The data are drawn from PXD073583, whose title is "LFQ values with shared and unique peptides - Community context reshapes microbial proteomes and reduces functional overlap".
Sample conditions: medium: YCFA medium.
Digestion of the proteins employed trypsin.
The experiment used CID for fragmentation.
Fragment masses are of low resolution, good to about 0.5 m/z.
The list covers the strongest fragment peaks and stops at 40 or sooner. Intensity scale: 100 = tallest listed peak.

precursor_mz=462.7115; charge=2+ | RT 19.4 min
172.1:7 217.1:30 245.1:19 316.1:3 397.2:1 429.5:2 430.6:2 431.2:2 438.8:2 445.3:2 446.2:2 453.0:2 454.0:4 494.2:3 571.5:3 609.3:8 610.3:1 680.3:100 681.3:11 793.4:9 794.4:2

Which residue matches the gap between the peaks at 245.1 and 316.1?
The peaks are 71.0 apart, matching alanine (A) with residue mass 71.0.

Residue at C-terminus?
Lysine, K.

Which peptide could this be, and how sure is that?
1) MIADAM[+15.9949]EK (very strong, 99%)

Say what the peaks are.
494.2 y4 | 609.3 y5 | 680.3 y6 | 793.4 y7 | 245.1 b2 | 316.1 b3 | 431.2 b4 | 217.1 a2 | 610.3 y5 isotope | 681.3 y6 isotope | 794.4 y7 isotope

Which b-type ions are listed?
b2, b3 and b4.

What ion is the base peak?
mz=680.3; ion=y6; description=the last 6 residues (ADAMEK), charge 1+

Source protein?
Chaperonin GroEL (groEL, A0A1M5YVS5, Butyrivibrio fibrisolvens), residues 159 to 166.

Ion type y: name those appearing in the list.
y4, y5, y6 and y7.